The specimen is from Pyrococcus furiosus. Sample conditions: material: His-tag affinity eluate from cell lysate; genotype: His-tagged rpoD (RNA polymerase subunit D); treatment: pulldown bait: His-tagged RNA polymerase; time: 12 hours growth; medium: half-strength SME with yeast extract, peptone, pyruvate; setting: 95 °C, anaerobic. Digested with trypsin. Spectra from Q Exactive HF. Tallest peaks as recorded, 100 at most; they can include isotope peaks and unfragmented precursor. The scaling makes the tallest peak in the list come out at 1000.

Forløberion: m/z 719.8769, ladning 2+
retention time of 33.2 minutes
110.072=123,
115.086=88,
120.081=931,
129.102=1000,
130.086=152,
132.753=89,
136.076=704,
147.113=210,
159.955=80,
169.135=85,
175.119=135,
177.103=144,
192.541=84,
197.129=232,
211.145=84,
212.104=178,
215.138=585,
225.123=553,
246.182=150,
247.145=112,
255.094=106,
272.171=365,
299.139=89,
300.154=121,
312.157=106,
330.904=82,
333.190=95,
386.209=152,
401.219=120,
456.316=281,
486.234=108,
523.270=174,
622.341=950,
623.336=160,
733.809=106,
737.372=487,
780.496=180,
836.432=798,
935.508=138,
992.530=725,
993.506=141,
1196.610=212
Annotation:
622.341: y(5)
120.081: imm. F
836.432: y(7)
992.530: y(9)
215.138: a(2)
225.123: b(2)-18
737.372: y(6)
272.171: y(2)
1196.610: y(11)
523.270: y(4)
386.209: y(3)
935.508: y(8)
175.119: y(1)
110.072: imm. H
300.154: b(3)
486.234: b(5)-18
Matches: {"ELGFGVVDVHNPR": "99%"}
PTMs: none
Elemental formula: C64H99N19O19
Monoisotopic mass: 1437.7365 Da
Intensity explained: 57%
Cleavages seen: 11 of 12
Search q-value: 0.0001
Taxon: Pyrococcus furiosus
Neutral mass: 1437.739 Da
Stretches of unproven order: E1-L2